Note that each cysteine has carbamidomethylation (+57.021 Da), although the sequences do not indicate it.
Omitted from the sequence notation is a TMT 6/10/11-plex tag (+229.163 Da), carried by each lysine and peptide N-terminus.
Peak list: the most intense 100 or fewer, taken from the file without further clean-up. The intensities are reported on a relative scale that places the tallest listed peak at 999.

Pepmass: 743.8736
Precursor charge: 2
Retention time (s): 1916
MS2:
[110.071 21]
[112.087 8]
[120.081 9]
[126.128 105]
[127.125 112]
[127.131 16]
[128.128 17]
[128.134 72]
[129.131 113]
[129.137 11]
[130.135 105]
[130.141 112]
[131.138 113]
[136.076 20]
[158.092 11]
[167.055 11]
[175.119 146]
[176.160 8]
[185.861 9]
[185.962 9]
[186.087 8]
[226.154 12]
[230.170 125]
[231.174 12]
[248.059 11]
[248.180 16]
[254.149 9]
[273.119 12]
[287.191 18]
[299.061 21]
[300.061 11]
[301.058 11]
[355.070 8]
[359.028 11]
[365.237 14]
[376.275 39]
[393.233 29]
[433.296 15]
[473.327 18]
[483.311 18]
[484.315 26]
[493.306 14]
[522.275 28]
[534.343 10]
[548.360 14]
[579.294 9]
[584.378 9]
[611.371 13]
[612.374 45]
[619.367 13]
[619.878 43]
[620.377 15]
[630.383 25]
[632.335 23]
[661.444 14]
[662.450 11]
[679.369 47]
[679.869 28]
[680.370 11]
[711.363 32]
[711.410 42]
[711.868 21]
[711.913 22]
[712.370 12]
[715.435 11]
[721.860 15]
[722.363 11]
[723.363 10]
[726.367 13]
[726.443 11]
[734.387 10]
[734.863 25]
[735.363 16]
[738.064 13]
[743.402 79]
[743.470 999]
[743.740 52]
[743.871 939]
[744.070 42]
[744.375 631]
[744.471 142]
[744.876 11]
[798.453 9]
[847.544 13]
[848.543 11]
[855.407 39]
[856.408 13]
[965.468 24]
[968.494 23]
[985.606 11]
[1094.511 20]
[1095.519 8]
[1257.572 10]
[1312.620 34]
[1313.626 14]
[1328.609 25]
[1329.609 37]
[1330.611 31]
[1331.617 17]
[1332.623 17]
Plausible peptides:
#1 YEGFELTQDR (0.99)
Formula: C63[13C]4H100N15[15N]O22
Theoretical neutral mass: 1485.7303 Da
Intensity explained: 57%
Source protein: Uncharacterized protein (DQK91_17765, A0A6P1ZCB2)
Position in protein: 39-48
Taxon: Oceanidesulfovibrio marinus
Residues whose order the peaks leave open: T7-D9
Assigned peaks: 743.87 parent^2+, 744.38 parent^2+ M+1, 175.12 y1, 230.17 cleaved tag, 129.13 reporter ion, 131.14 reporter ion, 127.13 reporter ion, 130.14 reporter ion, 126.13 reporter ion, 130.14 reporter ion, 128.13 reporter ion, 855.41 b5, 1312.62 b9, 393.23 b1, 522.28 b2, 734.86 parent-H2O^2+, 965.47 y8, 632.34 y5, 968.49 b6, 1094.51 y9, 136.08 imm Y, 128.13 reporter ion, 127.13 reporter ion, 735.36 parent-H2O^2+ M+1, 365.24 a1, 1313.63 b9 M+1, 726.37 b4, 856.41 b5 M+1, 231.17 cleaved tag M+1, 273.12 y2-NH3, 129.14 reporter ion, 744.88 parent^2+ M+2, 158.09 y1-NH3, 120.08 imm F, 579.29 b3, 112.09 imm R-NH3, 1095.52 y9 M+1

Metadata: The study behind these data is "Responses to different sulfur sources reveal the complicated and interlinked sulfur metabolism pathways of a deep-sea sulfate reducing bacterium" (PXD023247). In terms of species, the sample is from Oceanidesulfovibrio marinus. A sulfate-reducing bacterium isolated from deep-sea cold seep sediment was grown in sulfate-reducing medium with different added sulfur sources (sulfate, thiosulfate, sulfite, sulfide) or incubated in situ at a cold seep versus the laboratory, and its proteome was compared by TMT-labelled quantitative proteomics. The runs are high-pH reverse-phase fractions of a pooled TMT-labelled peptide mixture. Experimental condition: run type: fraction series; strain: CS1; material: cells. Digestion enzyme: trypsin. Fragmentation was carried out by HCD, with Q Exactive Plus as the instrument.